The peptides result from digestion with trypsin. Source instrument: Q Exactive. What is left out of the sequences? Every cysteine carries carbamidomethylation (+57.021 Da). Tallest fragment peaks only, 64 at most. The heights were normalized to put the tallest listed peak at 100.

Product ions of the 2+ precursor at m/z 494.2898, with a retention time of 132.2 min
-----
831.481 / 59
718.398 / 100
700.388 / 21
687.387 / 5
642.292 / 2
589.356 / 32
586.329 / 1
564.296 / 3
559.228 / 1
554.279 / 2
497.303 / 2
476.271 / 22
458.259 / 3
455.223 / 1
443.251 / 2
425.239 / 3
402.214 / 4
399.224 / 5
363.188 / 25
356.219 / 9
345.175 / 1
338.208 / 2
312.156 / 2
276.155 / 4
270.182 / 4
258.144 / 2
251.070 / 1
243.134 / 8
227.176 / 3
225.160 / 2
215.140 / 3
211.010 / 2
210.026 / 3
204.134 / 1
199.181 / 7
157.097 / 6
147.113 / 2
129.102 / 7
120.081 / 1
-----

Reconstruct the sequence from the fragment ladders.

The precursor m/z of 494.2898 at charge 2+ translates to a neutral mass of 986.565 Da.

The y ions, taken from the C-terminus, build up from water plus a proton (19.018):
y1 147.113: +128.095 = K
y2 276.155: +129.042 = E
y3 363.188: +87.033 = S
y4 476.271: +113.083 = L/I
y5 589.356: +113.085 = L/I
y6 718.398: +129.042 = E
y7 831.481: +113.083 = L/I
Difference between MH+ and the last y ion: 156.09 = a gap that fits R, or G + V (order open)

Reading from the N-terminal end, the b series starts at a proton (1.007):
b? 157.097: +156.090 = a gap that fits R, or G + V (order open)
b? 270.182: +113.085 = L/I
b? 399.224: +129.042 = E

Sequence with mass gaps: <gap 156.090>LELLSEK. Leu and Ile weigh the same, so both are written L.

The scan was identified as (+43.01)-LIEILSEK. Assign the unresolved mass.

(+43.01)-L weighs 156.090, for the gap of 156.090.
Total: 986.565 Da calculated, 986.565 Da from the precursor.

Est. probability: 0.85
Peak labels: a1 at 129.102, y1 at 147.113, b1 at 157.097, internal-IL-CO at 199.181, internal-IE-CO at 215.140, internal-IL at 227.176, internal-IE at 243.134, y2-H2O at 258.144, b2 at 270.182, y2 at 276.155, internal-IEI-H2O at 338.208, y3-H2O at 345.175, internal-IEI at 356.219, y3 at 363.188, b3 at 399.224, internal-EILS at 443.251, y4-H2O at 458.259, y4 at 476.271, y5 at 589.356, y6-H2O at 700.388, y6 at 718.398, y7 at 831.481